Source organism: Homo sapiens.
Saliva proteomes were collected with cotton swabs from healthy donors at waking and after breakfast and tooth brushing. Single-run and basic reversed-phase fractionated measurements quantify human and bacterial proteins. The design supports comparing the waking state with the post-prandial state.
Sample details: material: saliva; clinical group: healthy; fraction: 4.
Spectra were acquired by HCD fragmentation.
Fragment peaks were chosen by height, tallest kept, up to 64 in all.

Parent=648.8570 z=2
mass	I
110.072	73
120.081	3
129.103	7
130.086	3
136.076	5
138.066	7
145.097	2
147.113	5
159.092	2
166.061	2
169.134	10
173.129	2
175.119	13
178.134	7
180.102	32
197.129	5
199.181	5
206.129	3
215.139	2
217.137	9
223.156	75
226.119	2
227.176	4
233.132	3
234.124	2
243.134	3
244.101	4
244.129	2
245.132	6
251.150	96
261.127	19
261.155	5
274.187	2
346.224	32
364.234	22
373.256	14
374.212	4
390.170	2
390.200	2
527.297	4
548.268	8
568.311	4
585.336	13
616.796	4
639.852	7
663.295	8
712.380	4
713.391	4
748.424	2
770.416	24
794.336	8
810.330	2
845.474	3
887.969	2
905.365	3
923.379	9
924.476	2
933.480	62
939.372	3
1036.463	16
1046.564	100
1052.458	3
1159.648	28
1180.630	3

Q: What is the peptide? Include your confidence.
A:
1. HLIYGQPDVVR: very strong, 99%

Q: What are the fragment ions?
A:
y1	175.12
y2	274.19
y3	373.26
y5	585.34
y6	713.39
y7	770.42
y8	933.48
y9	1046.56
y10	1159.65
b2	251.15
b3	364.23
b4	527.30
b6	712.38
y5-NH3	568.31
b3-H2O	346.22
a2	223.16
parent-H2O++	639.85
LI-CO internal	199.18
QP internal	226.12
LI internal	227.18
imm(H)	110.07
imm(Y)	136.08